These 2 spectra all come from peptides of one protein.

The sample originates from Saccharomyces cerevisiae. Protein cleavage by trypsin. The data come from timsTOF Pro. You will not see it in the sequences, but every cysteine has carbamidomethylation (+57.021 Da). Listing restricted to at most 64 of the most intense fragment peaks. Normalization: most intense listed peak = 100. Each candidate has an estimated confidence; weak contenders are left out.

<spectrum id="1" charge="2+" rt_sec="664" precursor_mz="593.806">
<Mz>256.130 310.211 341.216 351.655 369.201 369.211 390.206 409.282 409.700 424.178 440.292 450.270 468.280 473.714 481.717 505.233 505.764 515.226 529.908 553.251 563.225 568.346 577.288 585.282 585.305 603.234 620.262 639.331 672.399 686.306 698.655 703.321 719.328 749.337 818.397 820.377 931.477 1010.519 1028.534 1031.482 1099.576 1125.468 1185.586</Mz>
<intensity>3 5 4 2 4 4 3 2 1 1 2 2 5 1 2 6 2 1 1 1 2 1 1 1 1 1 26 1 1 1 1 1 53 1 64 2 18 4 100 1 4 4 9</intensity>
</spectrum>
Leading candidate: SAPIVVDDNTR (99%)
Annotation: 390.206 (y(3)+); 505.233 (y(4)+); 620.262 (y(5)+); 719.328 (y(6)+); 818.397 (y(7)+); 409.700 (y(7)++); 931.477 (y(8)+); 1028.534 (y(9)+); 1099.576 (y(10)+); 256.130 (b(3)+); 369.211 (b(4)+); 468.280 (b(5)+); 603.234 (y(5)-NH3+); 351.655 (y(6)-NH3++); 1010.519 (y(9)-H2O+); 505.764 (y(9)-H2O++); 450.270 (b(5)-H2O+); 341.216 (a(4)+); 585.282 (precursor-NH3++); 310.211 (int PIV); 409.282 (int PIVV); 639.331 (int PIVVDD)

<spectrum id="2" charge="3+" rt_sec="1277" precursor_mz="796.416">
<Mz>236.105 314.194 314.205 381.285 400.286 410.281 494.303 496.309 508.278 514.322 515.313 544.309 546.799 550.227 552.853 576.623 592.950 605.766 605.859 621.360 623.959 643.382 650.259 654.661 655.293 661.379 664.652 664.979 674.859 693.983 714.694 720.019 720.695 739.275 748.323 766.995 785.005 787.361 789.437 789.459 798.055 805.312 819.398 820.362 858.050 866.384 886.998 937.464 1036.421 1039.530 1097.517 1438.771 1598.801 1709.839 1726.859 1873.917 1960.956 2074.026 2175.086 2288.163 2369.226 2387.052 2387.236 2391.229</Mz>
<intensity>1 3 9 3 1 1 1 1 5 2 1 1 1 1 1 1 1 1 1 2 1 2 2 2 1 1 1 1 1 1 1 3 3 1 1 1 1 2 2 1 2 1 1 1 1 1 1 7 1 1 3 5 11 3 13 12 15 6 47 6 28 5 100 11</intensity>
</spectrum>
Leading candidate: VLTLSFQCPLHNQDLIPTYK (99%)
Annotation: 508.278 (y(4)+); 621.360 (y(5)+); 1438.771 (y(12)+); 1598.801 (y(13)+); 1726.859 (y(14)+); 1873.917 (y(15)+); 937.464 (y(15)++); 1960.956 (y(16)+); 2074.026 (y(17)+); 2175.086 (y(18)+); 2288.163 (y(19)+); 314.205 (b(3)+); 514.322 (b(5)+); 661.379 (b(6)+); 789.459 (b(7)+); 1039.530 (b(18)++); 1709.839 (y(14)-NH3+); 496.309 (b(5)-H2O+); 643.382 (b(6)-H2O+); 2387.236 (precursor+)

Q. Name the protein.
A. Uncharacterized protein YMR160W (YMR160W, Q03823).

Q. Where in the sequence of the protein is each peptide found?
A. SAPIVVDDNTR (100-110), VLTLSFQCPLHNQDLIPTYK (290-309).

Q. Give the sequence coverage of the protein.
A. Covered: 31 of 816 residues = 4%.